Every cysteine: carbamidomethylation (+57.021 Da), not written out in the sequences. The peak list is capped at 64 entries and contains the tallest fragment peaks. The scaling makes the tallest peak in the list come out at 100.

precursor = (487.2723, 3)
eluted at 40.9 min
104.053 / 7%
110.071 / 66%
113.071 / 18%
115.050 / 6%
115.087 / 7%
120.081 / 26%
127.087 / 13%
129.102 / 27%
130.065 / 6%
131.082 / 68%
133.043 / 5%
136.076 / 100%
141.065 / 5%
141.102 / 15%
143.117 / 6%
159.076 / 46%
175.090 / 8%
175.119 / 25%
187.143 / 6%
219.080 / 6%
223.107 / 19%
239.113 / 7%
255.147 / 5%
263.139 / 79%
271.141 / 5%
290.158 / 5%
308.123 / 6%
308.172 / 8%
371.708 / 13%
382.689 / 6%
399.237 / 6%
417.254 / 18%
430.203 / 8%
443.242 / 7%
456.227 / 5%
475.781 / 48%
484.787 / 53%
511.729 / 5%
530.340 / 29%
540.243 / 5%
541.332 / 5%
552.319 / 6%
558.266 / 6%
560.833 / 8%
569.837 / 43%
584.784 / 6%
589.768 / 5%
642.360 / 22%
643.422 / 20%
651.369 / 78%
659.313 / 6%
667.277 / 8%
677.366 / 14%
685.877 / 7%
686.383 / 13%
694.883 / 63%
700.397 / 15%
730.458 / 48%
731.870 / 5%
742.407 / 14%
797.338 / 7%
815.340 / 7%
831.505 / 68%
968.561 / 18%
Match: ASYGLHTSLLK[+114.0429]R
P(correct): 99%
PTMs: a diglycine remnant of ubiquitin on K11 | Chemical formula: C64H106N20O19 | Precursor mass error: +0.5 ppm | Bond coverage: 11 of 11 | Neutral mass: 1458.795 Da | Order not shown by the fragments: none
Marked peaks: [(175.12, "y1"), (417.25, "y2"), (530.34, "y3"), (643.42, "y4"), (730.46, "y5"), (831.51, "y6"), (968.56, "y7"), (484.79, "y7++"), (541.33, "y8++"), (569.84, "y9++"), (651.37, "y10++"), (694.88, "y11++"), (159.08, "b2"), (475.78, "y7-H2O++"), (560.83, "y9-H2O++"), (642.36, "y10-H2O++"), (685.88, "y11-H2O++"), (141.07, "b2-H2O"), (131.08, "a2"), (239.11, "internal HT"), (308.12, "internal SYG"), (308.17, "internal GLH"), (110.07, "imm. H"), (136.08, "imm. Y")]

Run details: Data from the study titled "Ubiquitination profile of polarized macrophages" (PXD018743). Sample origin: Mus musculus. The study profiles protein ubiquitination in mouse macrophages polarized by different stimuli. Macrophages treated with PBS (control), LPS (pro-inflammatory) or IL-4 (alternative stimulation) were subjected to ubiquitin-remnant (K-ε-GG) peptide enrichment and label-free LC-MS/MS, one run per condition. The protease used was trypsin. The measurements used Q Exactive as the mass spectrometer and HCD for fragmentation.